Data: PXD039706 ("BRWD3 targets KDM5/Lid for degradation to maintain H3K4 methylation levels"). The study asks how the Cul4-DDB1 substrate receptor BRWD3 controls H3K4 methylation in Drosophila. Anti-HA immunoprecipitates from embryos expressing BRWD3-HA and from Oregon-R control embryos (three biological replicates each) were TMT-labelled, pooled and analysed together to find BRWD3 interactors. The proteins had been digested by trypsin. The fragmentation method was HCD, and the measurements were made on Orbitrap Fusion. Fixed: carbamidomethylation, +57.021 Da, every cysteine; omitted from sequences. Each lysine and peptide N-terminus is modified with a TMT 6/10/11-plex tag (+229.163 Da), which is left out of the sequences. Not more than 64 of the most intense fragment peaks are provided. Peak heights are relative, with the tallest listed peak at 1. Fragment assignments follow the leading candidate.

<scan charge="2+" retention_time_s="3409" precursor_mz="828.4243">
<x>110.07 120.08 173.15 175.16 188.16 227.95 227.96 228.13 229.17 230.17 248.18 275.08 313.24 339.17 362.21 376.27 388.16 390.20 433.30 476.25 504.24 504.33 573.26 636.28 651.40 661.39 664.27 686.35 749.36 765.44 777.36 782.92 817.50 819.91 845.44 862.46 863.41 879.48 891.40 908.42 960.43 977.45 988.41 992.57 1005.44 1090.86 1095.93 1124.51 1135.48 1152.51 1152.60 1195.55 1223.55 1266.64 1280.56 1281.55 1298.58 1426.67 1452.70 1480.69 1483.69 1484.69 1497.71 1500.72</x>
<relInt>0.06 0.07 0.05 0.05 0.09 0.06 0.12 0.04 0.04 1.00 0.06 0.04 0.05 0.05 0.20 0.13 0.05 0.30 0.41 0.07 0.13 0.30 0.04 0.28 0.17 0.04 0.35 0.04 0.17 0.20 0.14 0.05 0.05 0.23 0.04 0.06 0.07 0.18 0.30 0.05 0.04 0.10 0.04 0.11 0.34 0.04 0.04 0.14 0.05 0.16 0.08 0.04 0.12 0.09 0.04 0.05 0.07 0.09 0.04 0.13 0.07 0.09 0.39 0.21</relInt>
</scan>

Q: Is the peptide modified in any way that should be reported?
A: No, nothing to report.

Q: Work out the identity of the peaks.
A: y1 at 376.27, y2 at 433.30, y3 at 504.33, y4 at 651.40, y5 at 765.44, y6 at 879.48, y7 at 992.57, y8 at 1152.60, y9 at 1266.64, b1 at 390.20, b2 at 504.24, b3 at 664.27, b4 at 777.36, b5 at 891.40, b6 at 1005.44, b7 at 1152.51, b8 at 1223.55, b9 at 1280.56, y6-NH3 at 862.46, b6-NH3 at 988.41, b7-NH3 at 1135.48, a1 at 362.21, a2 at 476.25, a3 at 636.28, a4 at 749.36, a5 at 863.41, a6 at 977.45, a7 at 1124.51, a8 at 1195.55, precursor-NH3^2 at 819.91, int(LN) at 228.13, int(NC) at 275.08, int(NCL) at 388.16, imm F at 120.08, cleaved tag at 230.17

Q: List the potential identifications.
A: CNCLNNFAGK
ID confidence: 99%
Other possibilities: n/a

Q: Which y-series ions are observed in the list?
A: y1, y2, y3, y4, y5, y6, y7, y8 and y9.

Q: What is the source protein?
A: Laminin subunit alpha (LanA, Q00174), residues 605 to 614 (other genes whose proteins hold it: 1).

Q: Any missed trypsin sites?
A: The peptide contains none.

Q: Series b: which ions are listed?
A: b1, b2, b3, b4, b5, b6, b7, b8 and b9.